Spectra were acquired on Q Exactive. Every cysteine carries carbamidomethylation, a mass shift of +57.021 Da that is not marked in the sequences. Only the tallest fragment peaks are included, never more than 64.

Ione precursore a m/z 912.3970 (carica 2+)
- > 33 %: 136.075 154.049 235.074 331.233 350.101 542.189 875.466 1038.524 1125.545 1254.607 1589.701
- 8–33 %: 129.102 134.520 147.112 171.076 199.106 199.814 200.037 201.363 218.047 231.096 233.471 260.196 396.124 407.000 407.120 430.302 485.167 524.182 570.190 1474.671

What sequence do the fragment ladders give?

A neutral mass of 1822.779 Da follows from the precursor at m/z 912.3970 with charge 2+.

y ladder from the C-terminus, baseline water + proton = 19.018:
y1 147.112: +128.094 = K
y2 260.196: +113.084 = L/I
y3 331.233: +71.037 = A
y4 430.302: +99.069 = V
y 875.466: +445.164 = an unresolved gap
y 1038.524: +163.058 = Y
y 1125.545: +87.021 = S
y 1254.607: +129.062 = E
y 1589.701: +335.094 = an unresolved gap
The whole peptide (MH+) lies 234.09 above the last y ion, matching a gap (could be A + Y, or F + S, or M(+15.99) + S, in either order)

Start at 1.007 (a proton) and follow the b series from the N-terminus:
b2 235.074: +234.067 = a gap (could be M(+15.99) + S, in either order)
b3 350.101: +115.027 = D
b4 407.120: +57.019 = G
b5 570.190: +163.070 = Y

From these steps alone: [gap 234.067]DGYESY[gap 445.164]VALK. I and L are not distinguished.

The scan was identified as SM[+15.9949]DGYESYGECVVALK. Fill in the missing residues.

- SM[+15.9949]: calculated 234.067, observed 234.067
- GEC[+57.0215]V: calculated 445.163, observed 445.164
Calculated mass 1822.775 Da; observed 1822.779 Da.

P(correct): 99%
Fragment assignments: 147.11 [y1]; 260.20 [y2]; 331.23 [y3]; 430.30 [y4]; 875.47 [y8]; 1038.52 [y9]; 1125.55 [y10]; 1254.61 [y11]; 1474.67 [y13]; 1589.70 [y14]; 235.07 [b2]; 350.10 [b3]; 407.12 [b4]; 570.19 [b5]; 129.10 [y1-H2O]; 171.08 [b2-CH4SO]; 542.19 [a5]; 136.08 [Imm-Y]